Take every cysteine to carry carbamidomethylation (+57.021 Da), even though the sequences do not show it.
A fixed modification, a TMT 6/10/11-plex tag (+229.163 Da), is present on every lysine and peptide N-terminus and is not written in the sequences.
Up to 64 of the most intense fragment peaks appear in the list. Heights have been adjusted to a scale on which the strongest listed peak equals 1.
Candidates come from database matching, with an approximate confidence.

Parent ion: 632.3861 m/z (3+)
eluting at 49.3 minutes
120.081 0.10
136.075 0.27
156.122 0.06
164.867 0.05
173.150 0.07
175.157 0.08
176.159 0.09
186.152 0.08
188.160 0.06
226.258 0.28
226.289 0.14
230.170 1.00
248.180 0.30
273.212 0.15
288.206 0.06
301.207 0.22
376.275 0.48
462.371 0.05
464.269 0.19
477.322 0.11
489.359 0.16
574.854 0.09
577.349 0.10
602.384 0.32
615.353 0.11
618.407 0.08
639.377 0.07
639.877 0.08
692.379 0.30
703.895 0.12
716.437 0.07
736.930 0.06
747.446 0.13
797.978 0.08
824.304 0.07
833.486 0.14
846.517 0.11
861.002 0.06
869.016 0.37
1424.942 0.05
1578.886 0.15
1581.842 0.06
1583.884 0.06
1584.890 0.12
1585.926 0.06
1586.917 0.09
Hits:
1. AYIN[Deamidated]KVEELK [high]
Modifications: deamidation on N4 | Molecular formula: C79[13C]12H150N15[15N]3O24 | Precursor error: -1.0 ppm | Matched intensity: 58% | Cleavages seen: 9 of 9 | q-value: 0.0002 | From protein: Acyl-CoA-binding protein (DBI, P07108) | Position in protein: 73-82 | Protein's organism: Homo sapiens | Observed mass: 1894.136 Da | Order not shown by the fragments: none
Peak annotations: 136.075 (imm(Y)), 230.170 (cleaved tag), 273.212 (a1), 301.207 (b1), 376.275 (y1), 464.269 (b2), 489.359 (y2), 574.854 (b6^2), 577.349 (b3), 602.384 (y6^2), 618.407 (y3), 639.377 (b7^2), 639.877 (b7^2 isotope), 692.379 (b4), 703.895 (b8^2), 716.437 (y8^2), 747.446 (y4), 797.978 (y9^2), 846.517 (y5)

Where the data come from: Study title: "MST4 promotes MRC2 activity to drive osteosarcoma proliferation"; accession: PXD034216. Organism(s): Homo sapiens. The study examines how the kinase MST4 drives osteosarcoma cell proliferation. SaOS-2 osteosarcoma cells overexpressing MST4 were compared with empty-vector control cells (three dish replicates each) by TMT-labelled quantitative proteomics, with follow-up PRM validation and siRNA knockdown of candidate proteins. Proteolytic enzyme: trypsin. Instrument and fragmentation method: Orbitrap Fusion, HCD.